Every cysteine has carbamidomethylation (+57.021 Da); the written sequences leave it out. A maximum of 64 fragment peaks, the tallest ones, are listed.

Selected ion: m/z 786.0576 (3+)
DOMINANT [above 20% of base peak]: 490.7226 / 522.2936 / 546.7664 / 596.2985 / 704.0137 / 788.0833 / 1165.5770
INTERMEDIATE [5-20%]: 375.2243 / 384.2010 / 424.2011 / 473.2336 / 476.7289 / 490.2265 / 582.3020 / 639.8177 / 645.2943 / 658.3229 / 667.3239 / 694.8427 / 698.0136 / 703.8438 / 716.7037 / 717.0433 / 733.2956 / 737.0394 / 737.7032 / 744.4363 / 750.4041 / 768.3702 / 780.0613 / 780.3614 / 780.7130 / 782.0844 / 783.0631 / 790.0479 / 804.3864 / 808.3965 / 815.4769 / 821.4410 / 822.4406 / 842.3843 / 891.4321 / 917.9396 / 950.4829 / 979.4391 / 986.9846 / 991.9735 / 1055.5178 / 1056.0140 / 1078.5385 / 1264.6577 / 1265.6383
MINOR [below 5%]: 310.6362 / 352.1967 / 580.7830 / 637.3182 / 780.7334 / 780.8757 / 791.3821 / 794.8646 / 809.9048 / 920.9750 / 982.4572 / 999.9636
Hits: {"FVHSENQHLVSQEALDFLDK": "confident"}
PTMs: none; Formula: C105H158N28O34; Theoretical neutral mass: 2355.1495 Da; Error: +0.6 ppm; Explained intensity: 53%; Bonds covered: 14 of 19; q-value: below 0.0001; Observed mass: 2355.151 Da
Explained peaks:
y18+++	704.01
b10++	596.30
b9++	546.77
y10	1165.58
y4	522.29
y18++ iso1	1056.01
b8++	490.23
b7	842.38
b11++	639.82
y17++	986.98
y8	950.48
p-H2O+++	780.06
y6	750.40
b12++	703.84
b3	384.20
y18++	1055.52
y17+++	658.32
b12-H2O++	694.84
b16++	917.94
y7	821.44
b8	979.44
b13++	768.37
y9	1078.54
y11	1264.66
y3	375.22
y19+++	737.04
y5	637.32
b17-H2O++	982.46

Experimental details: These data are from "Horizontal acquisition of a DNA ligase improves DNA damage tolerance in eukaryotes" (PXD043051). The material is from Adineta vaga. Conditions of this sample: material: whole animal soluble protein extract. Protein cleavage by trypsin. Analysis was carried out on timsTOF Pro.